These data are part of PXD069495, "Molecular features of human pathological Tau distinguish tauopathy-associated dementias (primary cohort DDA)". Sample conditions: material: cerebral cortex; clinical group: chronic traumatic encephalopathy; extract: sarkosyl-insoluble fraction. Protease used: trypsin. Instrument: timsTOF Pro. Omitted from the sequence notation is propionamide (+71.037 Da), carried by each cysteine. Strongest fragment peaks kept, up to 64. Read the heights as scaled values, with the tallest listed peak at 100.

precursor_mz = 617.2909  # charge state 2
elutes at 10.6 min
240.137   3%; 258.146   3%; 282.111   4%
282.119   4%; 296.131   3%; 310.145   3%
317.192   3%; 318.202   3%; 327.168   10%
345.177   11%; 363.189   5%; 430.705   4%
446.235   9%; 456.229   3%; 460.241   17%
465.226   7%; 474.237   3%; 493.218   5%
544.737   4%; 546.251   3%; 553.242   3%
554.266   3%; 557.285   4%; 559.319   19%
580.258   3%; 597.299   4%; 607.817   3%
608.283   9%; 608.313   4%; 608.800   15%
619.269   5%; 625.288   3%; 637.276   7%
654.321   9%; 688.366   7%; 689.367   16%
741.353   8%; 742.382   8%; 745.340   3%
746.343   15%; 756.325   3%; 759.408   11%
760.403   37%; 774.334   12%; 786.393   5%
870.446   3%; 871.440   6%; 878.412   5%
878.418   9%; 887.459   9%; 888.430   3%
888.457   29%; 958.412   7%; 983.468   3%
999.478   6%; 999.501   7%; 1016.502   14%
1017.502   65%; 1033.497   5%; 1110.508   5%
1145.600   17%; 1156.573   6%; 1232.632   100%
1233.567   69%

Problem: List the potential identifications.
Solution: (-17.03)-QLMHSGHPSEK
Assignment confidence: almost certain, 99%
Runners-up: n/a

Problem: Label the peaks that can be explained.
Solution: {"y2-H2O": 258.15, "b5-NH3^2": 282.12, "y3-H2O": 345.18, "y3": 363.19, "y8-H2O^2": 430.71, "y4": 460.24, "a4": 465.23, "b4": 493.22, "b5": 580.26, "y5": 597.30, "prec-H2O^2": 608.28, "b6-H2O": 619.27, "b6": 637.28, "y6": 654.32, "y7": 741.35, "a7": 746.34, "b7-H2O": 756.33, "b7": 774.33, "y8": 878.41, "b9": 958.41, "prec": 1233.57}
Probably mixed in: SKEQAELEAAR (2+, m/z 616.32): y3 317.19, y4 446.24, y5 559.32, y6 688.37, y8 887.46, y9 1016.50